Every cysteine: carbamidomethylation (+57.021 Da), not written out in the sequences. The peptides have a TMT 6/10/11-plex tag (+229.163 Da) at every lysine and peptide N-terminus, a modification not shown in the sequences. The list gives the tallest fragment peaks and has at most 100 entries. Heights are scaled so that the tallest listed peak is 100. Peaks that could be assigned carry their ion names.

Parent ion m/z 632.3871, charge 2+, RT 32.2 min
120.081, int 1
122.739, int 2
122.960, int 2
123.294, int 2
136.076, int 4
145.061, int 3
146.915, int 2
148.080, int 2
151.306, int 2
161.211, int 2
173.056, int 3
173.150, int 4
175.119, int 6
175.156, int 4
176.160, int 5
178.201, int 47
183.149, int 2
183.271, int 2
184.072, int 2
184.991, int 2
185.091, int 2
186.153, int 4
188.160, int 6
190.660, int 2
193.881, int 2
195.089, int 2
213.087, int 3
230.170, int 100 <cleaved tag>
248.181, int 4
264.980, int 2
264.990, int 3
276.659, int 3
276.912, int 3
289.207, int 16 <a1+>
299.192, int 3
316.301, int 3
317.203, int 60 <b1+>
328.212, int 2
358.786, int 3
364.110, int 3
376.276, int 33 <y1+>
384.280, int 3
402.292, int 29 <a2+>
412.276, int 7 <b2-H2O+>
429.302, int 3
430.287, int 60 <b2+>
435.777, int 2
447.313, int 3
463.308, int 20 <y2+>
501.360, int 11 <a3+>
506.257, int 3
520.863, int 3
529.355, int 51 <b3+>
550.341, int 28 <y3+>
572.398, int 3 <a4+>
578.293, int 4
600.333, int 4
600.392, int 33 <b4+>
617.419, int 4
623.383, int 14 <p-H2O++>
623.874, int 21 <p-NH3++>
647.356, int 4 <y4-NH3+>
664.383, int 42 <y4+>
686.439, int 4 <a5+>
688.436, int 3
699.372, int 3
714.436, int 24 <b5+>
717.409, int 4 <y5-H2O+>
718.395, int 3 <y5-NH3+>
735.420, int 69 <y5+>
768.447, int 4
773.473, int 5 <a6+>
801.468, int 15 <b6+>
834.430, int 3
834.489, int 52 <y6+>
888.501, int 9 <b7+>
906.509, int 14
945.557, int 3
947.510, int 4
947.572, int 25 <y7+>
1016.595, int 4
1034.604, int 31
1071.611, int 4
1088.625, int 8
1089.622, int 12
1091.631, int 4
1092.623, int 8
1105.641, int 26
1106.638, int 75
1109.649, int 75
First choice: SIVANSSK [99%]
Molecular formula: C49[13C]8H100N12[15N]2O17 | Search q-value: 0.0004 | Source protein: WASH complex subunit 5 (Washc5, Q8C2E7) | Residues: 921-928 | Order not fixed by the main ion series: none

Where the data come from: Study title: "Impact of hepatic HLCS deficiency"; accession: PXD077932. This one is from Mus musculus. Sample conditions: run type: fraction series; material: liver; genotype: Hlcs floxed; time: 24 h fasted; tmt mix: eGFP-injected control and iCre-injected Hlcs liver knockout; fraction: 8. Protease used: trypsin. Fragmentation by HCD; spectra measured on Orbitrap Fusion Lumos.